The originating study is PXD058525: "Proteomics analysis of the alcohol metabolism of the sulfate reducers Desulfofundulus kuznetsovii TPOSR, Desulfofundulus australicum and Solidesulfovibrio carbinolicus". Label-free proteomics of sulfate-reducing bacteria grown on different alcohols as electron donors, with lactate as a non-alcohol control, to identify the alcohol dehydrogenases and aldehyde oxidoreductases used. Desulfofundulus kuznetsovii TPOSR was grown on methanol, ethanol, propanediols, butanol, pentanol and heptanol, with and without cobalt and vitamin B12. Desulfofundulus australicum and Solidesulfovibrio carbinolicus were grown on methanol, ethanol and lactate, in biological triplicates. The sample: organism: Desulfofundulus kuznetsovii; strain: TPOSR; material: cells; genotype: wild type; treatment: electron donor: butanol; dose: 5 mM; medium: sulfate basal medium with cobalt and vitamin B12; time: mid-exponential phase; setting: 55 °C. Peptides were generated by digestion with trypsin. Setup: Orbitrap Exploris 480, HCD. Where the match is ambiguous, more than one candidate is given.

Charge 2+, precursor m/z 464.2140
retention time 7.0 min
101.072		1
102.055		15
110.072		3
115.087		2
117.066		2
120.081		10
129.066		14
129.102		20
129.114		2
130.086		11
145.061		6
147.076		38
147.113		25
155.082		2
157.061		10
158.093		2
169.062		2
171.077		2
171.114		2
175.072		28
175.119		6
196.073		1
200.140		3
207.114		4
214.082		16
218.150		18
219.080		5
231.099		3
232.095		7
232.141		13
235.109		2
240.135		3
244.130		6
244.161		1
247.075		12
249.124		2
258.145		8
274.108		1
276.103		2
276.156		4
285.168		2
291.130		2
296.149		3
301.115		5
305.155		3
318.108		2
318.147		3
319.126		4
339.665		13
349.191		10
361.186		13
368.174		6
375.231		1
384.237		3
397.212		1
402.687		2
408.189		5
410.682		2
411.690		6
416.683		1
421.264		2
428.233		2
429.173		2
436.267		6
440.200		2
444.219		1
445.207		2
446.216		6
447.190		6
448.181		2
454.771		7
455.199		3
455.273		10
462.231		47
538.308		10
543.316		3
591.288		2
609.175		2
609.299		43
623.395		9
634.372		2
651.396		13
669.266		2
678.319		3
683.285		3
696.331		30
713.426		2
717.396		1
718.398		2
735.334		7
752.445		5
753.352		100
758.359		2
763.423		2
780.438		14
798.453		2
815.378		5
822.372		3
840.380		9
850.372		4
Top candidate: SSGSFTEGR
P(correct): 99%
Competing matches: none
Modified residues: none | Molecular formula: C37H58N12O16 | Precursor mass error: +4.4 ppm | Bonds covered: 8 of 8 | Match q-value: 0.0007 | Measured neutral mass: 926.413 Da | Order taken from the database: none
Annotation: 753.352 y7, 462.231 y4, 609.299 y5, 147.076 a2, 696.331 y6, 175.072 b2, 214.082 b3-H2O, 102.055 E immonium, 232.141 y2, 339.665 y6-H2O++, 361.186 y3, 157.061 b2-H2O, 120.081 F immonium, 840.380 y8, 232.095 b3, 735.334 y7-H2O, 175.119 y1, 145.061 SG internal, 368.174 y7-H2O++, 411.690 y8-H2O++, 301.115 b4-H2O, 319.126 b4, 207.114 SF-CO internal, 822.372 y8-H2O, 231.099 TE internal, 305.155 y5++, 296.149 y5-H2O++, 678.319 y6-H2O, 158.093 y1-NH3, 448.181 b5-H2O, 249.124 FT internal, 445.207 y4-NH3, 117.066 SG-CO internal, 591.288 y5-H2O, 291.130 a4, 129.114 R immonium, 235.109 SF internal, 444.219 y4-H2O